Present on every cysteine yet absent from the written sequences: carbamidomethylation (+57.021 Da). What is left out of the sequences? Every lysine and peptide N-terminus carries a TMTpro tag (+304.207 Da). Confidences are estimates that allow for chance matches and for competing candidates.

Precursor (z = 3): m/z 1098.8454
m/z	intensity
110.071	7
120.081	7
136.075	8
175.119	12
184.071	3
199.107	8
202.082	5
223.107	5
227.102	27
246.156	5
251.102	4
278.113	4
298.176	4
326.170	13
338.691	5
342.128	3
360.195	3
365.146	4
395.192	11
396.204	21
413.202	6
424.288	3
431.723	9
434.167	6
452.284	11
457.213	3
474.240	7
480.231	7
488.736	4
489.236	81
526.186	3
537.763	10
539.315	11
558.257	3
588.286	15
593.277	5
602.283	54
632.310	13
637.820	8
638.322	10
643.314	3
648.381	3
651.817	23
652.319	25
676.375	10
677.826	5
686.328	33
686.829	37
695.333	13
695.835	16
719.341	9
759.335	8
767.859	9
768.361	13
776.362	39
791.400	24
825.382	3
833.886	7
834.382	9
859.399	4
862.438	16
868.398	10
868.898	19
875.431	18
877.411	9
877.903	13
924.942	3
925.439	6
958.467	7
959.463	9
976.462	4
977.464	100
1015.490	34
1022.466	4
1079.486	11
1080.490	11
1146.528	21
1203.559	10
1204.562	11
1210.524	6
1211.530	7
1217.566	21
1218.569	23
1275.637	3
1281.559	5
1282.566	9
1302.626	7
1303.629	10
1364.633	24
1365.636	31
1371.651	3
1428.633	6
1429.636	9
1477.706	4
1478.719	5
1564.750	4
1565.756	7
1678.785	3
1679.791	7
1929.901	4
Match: FSHDADPEVSYNSIFAMGM[+15.9949]VGSGTNNAR, 0.99
Modifications: oxidation on M19; Molecular formula: C134[13C]7H213N37[15N]2O48S2; Theoretical neutral mass: 3293.5042 Da; Error: +3.1 ppm; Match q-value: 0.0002; Taxon: Homo sapiens; Order not shown by the fragments: Y11-N12, S13-I14, G23-T24
Fragment annotation:
- immonium H, 110.071
- immonium F, 120.081
- immonium Y, 136.075
- y1, 175.119
- int(NS-H2O), 184.071
- int(PE-CO), 199.107
- int(NS), 202.082
- int(SY-CO), 223.107
- int(PE), 227.102
- y2, 246.156
- int(SY), 251.102
- int(YN), 278.113
- int(PEV), 326.170
- b3²⁺, 338.691
- int(DPE), 342.128
- y3, 360.195
- int(SYN), 365.146
- b4²⁺, 396.204
- int(PEVS), 413.202
- a1, 424.288
- b5²⁺, 431.723
- b1, 452.284
- y4-NH3, 457.213
- y4, 474.240
- b6-H2O²⁺, 480.231
- b6²⁺, 489.236
- b7²⁺, 537.763
- b2, 539.315
- y5-NH3, 558.257
- b8-H2O²⁺, 593.277
- b8²⁺, 602.283
- y6, 632.310
- a3, 648.381
- b9²⁺, 651.817
- b9²⁺ iso1, 652.319
- b3, 676.375
- b10-H2O²⁺, 686.328
- b10-H2O²⁺ iso1, 686.829
- b10²⁺, 695.333
- b10²⁺ iso1, 695.835
- y7, 719.341
- y8-NH3, 759.335
- b11-H2O²⁺, 767.859
- b11-H2O²⁺ iso1, 768.361
- y8, 776.362
- b4, 791.400
- b12²⁺, 833.886
- b12²⁺ iso1, 834.382
- b5, 862.438
- b13-H2O²⁺, 868.398
- b13-H2O²⁺ iso1, 868.898
- y9, 875.431
- b14-H2O²⁺, 924.942
- b14-NH3²⁺, 925.439
- y10-CH4SO, 958.467
- b6, 977.464
- y11-CH4SO, 1015.490
- y10, 1022.466
- y11, 1079.486
- y11 iso1, 1080.490
- y12-CH4SO, 1146.528
- b8, 1203.559
- b8 iso1, 1204.562
- y12, 1210.524
- y12 iso1, 1211.530
- y13-CH4SO, 1217.566
- y13-CH4SO iso1, 1218.569
- y13, 1281.559
- b9, 1302.626
- b9 iso1, 1303.629
- y14-CH4SO, 1364.633
- y14-CH4SO iso1, 1365.636
- b10-H2O, 1371.651
- y14, 1428.633
- y14 iso1, 1429.636
- y16-CH4SO, 1564.750
- y16-CH4SO iso1, 1565.756
- y17-CH4SO, 1678.785

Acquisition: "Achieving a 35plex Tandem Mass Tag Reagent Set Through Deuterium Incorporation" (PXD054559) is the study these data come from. Species of origin: Homo sapiens. Experimental condition: material: cells. Protease used: trypsin. Fragmentation was carried out by HCD.